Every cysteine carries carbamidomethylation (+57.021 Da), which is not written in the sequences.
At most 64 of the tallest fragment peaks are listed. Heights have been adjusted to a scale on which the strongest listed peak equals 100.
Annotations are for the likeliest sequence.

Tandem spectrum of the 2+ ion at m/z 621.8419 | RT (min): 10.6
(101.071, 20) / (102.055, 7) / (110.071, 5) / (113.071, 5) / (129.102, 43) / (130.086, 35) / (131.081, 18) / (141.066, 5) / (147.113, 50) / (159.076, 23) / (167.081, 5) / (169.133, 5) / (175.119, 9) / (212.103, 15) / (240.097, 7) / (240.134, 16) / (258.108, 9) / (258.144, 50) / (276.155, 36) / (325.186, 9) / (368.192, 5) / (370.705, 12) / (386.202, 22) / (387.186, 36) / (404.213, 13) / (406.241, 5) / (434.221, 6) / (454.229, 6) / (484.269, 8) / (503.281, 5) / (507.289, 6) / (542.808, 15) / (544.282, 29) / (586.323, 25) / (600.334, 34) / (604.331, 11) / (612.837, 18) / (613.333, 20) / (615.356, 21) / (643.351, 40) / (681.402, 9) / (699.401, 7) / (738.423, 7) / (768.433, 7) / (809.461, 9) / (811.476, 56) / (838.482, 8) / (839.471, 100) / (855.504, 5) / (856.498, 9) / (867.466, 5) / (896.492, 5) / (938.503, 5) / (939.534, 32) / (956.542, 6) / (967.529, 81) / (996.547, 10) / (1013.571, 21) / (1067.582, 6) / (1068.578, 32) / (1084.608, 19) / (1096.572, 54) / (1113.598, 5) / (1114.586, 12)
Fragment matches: immonium Q at 101.071; immonium E at 102.055; y1-H2O at 129.102; y1-NH3 at 130.086; a2 at 131.081; b2-H2O at 141.066; y1 at 147.113; b2 at 159.076; b3-H2O at 212.103; internal-QE-H2O at 240.097; internal-QE at 258.108; y2-H2O at 258.144; y2 at 276.155; internal-PVQ at 325.186; b8^2 at 370.705; y3-H2O at 386.202; y3-NH3 at 387.186; y3 at 404.213; internal-PVQE at 454.229; b10^2 at 484.269; y4 at 503.281; y9^2 at 507.289; y10^2 at 542.808; b6 at 544.282; y11^2 at 586.323; y5 at 600.334; precursor-H2O^2 at 612.837; precursor-NH3^2 at 613.333; a7 at 615.356; b7 at 643.351; y6 at 699.401; a9 at 811.476; y7-NH3 at 838.482; b9 at 839.471; y7 at 855.504; a10 at 939.534; y8 at 956.542; b10 at 967.529; y9-NH3 at 996.547; y9 at 1013.571; y10-NH3 at 1067.582; a11 at 1068.578; y10 at 1084.608; b11 at 1096.572
Leading candidate: ASAGTRVPVQEK
Confidence: confident, 99%
Molecular formula: C52H91N17O18 | Mass error: -2.9 ppm | Backbone bonds with an ion: 11 of 11 | Taxon: Homo sapiens | Observed mass: 1241.669 Da | Order taken from the database: none

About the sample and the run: The sample was obtained from Homo sapiens. Sample details: strain: HEK293; material: cells; extract: total proteome; method: SILAC labelling; fraction: 04. The enzyme used for digestion was trypsin. Tandem mass spectra were obtained by HCD.